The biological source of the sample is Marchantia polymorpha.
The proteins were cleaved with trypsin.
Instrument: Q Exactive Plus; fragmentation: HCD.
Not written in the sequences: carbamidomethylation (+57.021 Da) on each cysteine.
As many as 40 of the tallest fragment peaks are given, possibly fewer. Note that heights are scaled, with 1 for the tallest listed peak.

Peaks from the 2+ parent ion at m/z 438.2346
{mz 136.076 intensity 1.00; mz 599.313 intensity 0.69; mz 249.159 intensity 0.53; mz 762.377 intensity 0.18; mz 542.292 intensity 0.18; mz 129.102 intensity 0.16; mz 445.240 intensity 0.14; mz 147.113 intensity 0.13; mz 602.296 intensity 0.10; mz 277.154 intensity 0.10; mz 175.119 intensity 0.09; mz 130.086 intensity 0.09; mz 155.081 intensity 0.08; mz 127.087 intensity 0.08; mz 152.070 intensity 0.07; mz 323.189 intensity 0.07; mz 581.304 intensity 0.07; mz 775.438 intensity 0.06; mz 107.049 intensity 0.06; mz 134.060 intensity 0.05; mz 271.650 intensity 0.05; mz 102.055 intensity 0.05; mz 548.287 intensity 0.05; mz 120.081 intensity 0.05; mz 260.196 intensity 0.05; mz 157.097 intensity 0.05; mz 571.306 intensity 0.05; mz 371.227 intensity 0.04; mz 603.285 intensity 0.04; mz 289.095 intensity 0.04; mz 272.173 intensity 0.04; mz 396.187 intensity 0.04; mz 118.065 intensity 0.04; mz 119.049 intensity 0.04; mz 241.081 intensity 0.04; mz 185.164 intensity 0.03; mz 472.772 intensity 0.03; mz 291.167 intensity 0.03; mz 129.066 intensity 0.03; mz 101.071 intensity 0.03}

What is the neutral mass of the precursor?
It is 874.455 Da, since (m/z − 1.00728) × 2 gives that value.

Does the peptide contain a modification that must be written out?
No.

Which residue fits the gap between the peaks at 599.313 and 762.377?
Taking the difference yields 163.064, in agreement with tyrosine (Y), residue mass 163.063.

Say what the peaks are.
int(GP-CO) 127.087
y1-H2O 129.102
y1-NH3 130.086
Imm-Y 136.076
y1 147.113
int(GP) 155.081
a2 249.159
y6++ 271.650
b2 277.154
y3 291.167
int(PPGSG) 396.187
y5 445.240
y6 542.292
y7-H2O 581.304
y7 599.313
y8 762.377

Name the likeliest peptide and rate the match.
LYGPPGSGK (very high, 99%)